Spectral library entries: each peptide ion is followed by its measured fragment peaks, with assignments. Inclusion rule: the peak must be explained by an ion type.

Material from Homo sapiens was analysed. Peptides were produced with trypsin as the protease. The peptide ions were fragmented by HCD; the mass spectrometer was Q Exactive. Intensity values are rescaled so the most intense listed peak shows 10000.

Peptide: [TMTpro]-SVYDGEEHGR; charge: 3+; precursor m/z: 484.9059
102.0554 ... 1144 E immonium
110.0716 ... 2427 H immonium
112.0873 ... 323 R-NH3 immonium
136.0758 ... 10000 Y immonium
145.0606 ... 178 int. DG-CO
158.0925 ... 337 y1-NH3
159.0765 ... 338 int. GE-CO
173.0559 ... 145 int. DG
175.1190 ... 1231 y1
185.1034 ... 732 y3(2+)
187.0715 ... 314 int. GE
195.0878 ... 372 int. HG
215.1139 ... 197 y2-NH3
232.1404 ... 1860 y2
240.6193 ... 476 y4-H2O(2+)
249.0984 ... 545 int. EH-H2O
249.6247 ... 161 y4(2+)
251.1033 ... 140 int. YD-CO
267.1088 ... 442 int. EH
279.0975 ... 480 int. YD
302.0985 ... 123 int. DGE
305.1401 ... 320 y5-H2O(2+)
305.2141 ... 556 whole tag
342.6566 ... 403 y6(2+)
352.1730 ... 537 y3-NH3
364.2516 ... 748 a1
369.1994 ... 2434 y3
392.2464 ... 6074 b1
453.1732 ... 267 int. GEEH
463.3199 ... 1593 a2
473.3044 ... 906 b2-H2O
480.2312 ... 471 y4-H2O
481.2105 ... 135 y4-NH3
491.3150 ... 4639 b2
498.2420 ... 1698 y4
609.2742 ... 190 y5-H2O
626.3835 ... 292 a3
627.2841 ... 546 y5
654.3782 ... 609 b3
666.2957 ... 261 y6-H2O
667.2807 ... 260 y6-NH3
684.3060 ... 2520 y6
769.4046 ... 530 b4
781.3212 ... 274 y7-H2O
782.3089 ... 297 y7-NH3
799.3331 ... 1803 y7
826.4269 ... 347 b5
944.3851 ... 181 y8-H2O
955.4702 ... 152 b6
962.3962 ... 582 y8
1061.4628 ... 138 y9
Chance of being right: 99%

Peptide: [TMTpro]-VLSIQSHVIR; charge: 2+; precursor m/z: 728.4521
101.0713 ... 712 Q immonium
110.0715 ... 10000 H immonium
112.0871 ... 714 R-NH3 immonium
158.0923 ... 847 y1-NH3
175.1189 ... 6172 y1
271.1767 ... 494 y2-NH3
288.2025 ... 1358 y2
305.2140 ... 3785 whole tag
324.1659 ... 1723 int. SHV
353.1559 ... 641 int. QSH
376.2877 ... 3586 a1
387.2710 ... 1110 y3
404.2826 ... 5711 b1
437.2510 ... 521 int. SHVI
452.2244 ... 626 int. QSHV
507.3036 ... 1292 y4-NH3
517.3674 ... 2035 b2
524.3300 ... 1768 y4
526.3135 ... 1136 b7-H2O(2+)
535.3200 ... 2069 b7(2+)
584.8535 ... 1129 b8(2+)
586.3893 ... 720 b3-H2O
594.3342 ... 717 y5-NH3
604.3986 ... 2680 b3
611.3619 ... 1438 y5
699.4708 ... 672 b4-H2O
717.4832 ... 1479 b4
719.9399 ... 512 prec-NH3(2+)
722.3941 ... 509 y6-NH3
739.4210 ... 1431 y6
845.5403 ... 1940 b5
852.5051 ... 1348 y7
922.5087 ... 669 y8-NH3
932.5734 ... 3211 b6
939.5374 ... 3201 y8
1035.5997 ... 582 y9-NH3
1052.6204 ... 5280 y9
1069.6355 ... 646 b7
Chance of being right: 99%

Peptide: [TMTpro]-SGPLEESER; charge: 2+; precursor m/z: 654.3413
102.0553 ... 2296 E immonium
112.0871 ... 1593 R-NH3 immonium
158.0923 ... 1992 y1-NH3
175.1189 ... 10000 y1
268.1654 ... 565 int. GPL
287.1346 ... 910 y2-NH3
304.1614 ... 869 y2
305.2141 ... 1311 whole tag
340.1863 ... 1122 int. PLE
364.2517 ... 571 a1
373.1837 ... 405 y3-H2O
374.1676 ... 768 y3-NH3
391.1932 ... 5302 y3
392.2462 ... 2190 b1
397.2080 ... 725 int. GPLE
449.2677 ... 3243 b2
469.2278 ... 753 int. PLEE
502.2282 ... 600 y4-H2O
503.2085 ... 380 y4-NH3
520.2360 ... 4891 y4
631.4091 ... 1378 a4
645.3384 ... 603 prec-H2O(2+)
649.2786 ... 951 y5
659.4043 ... 2910 b4
760.4529 ... 596 a5
762.3634 ... 419 y6
788.4463 ... 2775 b5
842.3876 ... 648 y7-NH3
859.4162 ... 1926 y7
899.4069 ... 761 y8-NH3
916.4361 ... 2391 y8
1004.5153 ... 355 b7
Chance of being right: 99%

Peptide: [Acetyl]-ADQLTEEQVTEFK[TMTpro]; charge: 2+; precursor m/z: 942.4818
101.0713 ... 903 Q immonium
102.0554 ... 437 E immonium
114.0552 ... 2219 b1
120.0810 ... 604 F immonium
197.1284 ... 699 int. LT-H2O
201.0869 ... 404 a2
203.1027 ... 362 int. TE-CO
213.0872 ... 395 int. TE-H2O
214.1549 ... 350 int. QL-CO
215.1388 ... 676 int. LT
228.1343 ... 845 int. QV
229.0818 ... 4893 b2
231.0975 ... 965 int. TE
240.0980 ... 505 int. EQ-H2O
241.0819 ... 545 int. EE-H2O
242.1500 ... 571 int. QL
244.0927 ... 9590 int. DQ
258.1084 ... 859 int. EQ
259.0926 ... 593 int. EE
305.2140 ... 1370 whole tag
325.1866 ... 670 int. QLT-H2O
329.1454 ... 341 a3
339.1297 ... 606 b3-H2O
342.1298 ... 272 int. TEE-H2O
343.1976 ... 308 int. QLT
357.1403 ... 9395 b3
357.1763 ... 519 int. DQL
360.1395 ... 742 int. TEE
369.1401 ... 548 int. EEQ-H2O
387.1507 ... 421 int. EEQ
442.2298 ... 627 a4
451.3198 ... 10000 y1
452.2138 ... 282 b4-H2O
453.1948 ... 310 b4-NH3
458.2247 ... 385 int. DQLT
470.2243 ... 5244 b4
473.2231 ... 480 int. LTEE
488.1994 ... 447 int. TEEQ
553.2615 ... 3442 b5-H2O
571.2721 ... 2092 b5
598.3890 ... 496 y2
682.3039 ... 1569 b6-H2O
727.4273 ... 375 y3
811.3452 ... 446 b7-H2O
829.3548 ... 316 b7
927.5469 ... 1765 y5
1038.5793 ... 332 y6-NH3
1055.6044 ... 461 y6
1166.6327 ... 247 y7-H2O
1184.6487 ... 572 y7
1414.7350 ... 359 y9
Chance of being right: 99%